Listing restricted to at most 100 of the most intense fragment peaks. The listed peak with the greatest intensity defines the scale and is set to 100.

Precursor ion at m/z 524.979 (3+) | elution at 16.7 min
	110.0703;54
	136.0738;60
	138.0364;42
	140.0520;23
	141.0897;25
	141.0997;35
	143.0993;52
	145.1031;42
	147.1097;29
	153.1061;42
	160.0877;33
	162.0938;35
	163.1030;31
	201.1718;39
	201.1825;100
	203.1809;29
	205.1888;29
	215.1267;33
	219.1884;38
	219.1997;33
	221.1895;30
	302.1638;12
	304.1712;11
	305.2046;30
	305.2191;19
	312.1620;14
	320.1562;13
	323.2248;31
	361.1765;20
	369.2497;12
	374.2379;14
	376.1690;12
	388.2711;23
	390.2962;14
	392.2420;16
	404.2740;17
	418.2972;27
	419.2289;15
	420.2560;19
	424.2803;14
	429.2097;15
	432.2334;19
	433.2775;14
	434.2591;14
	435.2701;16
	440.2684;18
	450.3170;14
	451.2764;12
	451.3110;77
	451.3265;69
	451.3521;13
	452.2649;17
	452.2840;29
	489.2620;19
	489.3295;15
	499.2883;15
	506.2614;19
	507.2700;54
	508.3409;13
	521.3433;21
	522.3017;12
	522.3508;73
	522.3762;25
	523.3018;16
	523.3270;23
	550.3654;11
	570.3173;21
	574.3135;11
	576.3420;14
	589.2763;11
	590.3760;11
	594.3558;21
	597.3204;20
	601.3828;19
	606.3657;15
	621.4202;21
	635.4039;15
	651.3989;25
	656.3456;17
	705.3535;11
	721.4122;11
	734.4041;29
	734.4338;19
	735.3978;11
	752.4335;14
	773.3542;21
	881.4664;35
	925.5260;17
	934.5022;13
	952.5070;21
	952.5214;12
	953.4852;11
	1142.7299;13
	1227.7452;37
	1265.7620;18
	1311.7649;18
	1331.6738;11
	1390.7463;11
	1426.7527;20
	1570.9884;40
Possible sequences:
* [+304.2054]-FAAGTEAVAK[+304.2054] (confidence 99%)
Modified residues: an iTRAQ 8-plex tag on the N-terminus and an iTRAQ 8-plex tag on K10 | Elemental formula: C57[13C]14H117N17[15N]2O20 | Theoretical neutral mass: 1571.9133 Da | Matched intensity: 16% | Neutral mass: 1571.915 Da
Assigned peaks:
  451.31 y1
  522.35 y2
  621.42 y3
  452.28 b1
  523.33 b2
  594.36 b3
  752.43 b5
  881.47 b6
  952.51 b7
  576.34 b3-H2O
  734.40 b5-H2O
  934.50 b7-H2O
  424.28 a1

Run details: This sample is of Arachis hypogaea origin. Recorded for this sample: run type: fraction series; material: shell; extract: high-pH reversed-phase peptide fraction; itraq channels: mixed treatment conditions. enzyme=trypsin. Instrument used: TripleTOF 5600.